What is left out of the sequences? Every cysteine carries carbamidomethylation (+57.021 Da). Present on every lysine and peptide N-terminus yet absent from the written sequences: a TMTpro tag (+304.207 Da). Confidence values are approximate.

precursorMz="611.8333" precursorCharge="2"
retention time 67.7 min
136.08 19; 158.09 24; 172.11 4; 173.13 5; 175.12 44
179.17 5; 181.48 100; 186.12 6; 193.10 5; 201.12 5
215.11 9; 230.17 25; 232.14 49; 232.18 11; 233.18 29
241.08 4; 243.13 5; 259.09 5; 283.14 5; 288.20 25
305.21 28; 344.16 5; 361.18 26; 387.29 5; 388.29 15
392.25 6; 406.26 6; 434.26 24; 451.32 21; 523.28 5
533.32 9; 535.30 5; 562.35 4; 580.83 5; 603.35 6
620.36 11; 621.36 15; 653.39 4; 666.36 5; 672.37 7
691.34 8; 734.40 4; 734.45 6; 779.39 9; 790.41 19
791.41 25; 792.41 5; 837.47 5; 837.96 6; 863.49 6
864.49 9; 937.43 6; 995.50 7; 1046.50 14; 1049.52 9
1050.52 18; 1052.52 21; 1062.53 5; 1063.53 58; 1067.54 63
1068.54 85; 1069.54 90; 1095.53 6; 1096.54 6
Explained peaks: 232.14 (y2) | 175.12 (y1) | 305.21 (whole tag) | 361.18 (y3) | 434.26 (b1) | 158.09 (y1-NH3) | 620.36 (b3) | 215.11 (y2-NH3) | 533.32 (b2) | 406.26 (a1) | 344.16 (y3-NH3)
Peptide call: EVSLEEGR (95%)
Elemental formula: C45[13C]7H88N12[15N]2O19; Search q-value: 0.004; Measured neutral mass: 1221.652 Da; Stretches of unproven order: L4-E5

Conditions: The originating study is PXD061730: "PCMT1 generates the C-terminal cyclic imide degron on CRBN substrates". Species in the dataset: Homo sapiens and Mus musculus. Experimental condition: run type: fraction series; material: hippocampus; tmt channels: wild type and Crbn knockout mice (4 each); fraction: 4. Proteins were digested with trypsin. The instrument in this experiment was Orbitrap Eclipse; ions were fragmented by HCD.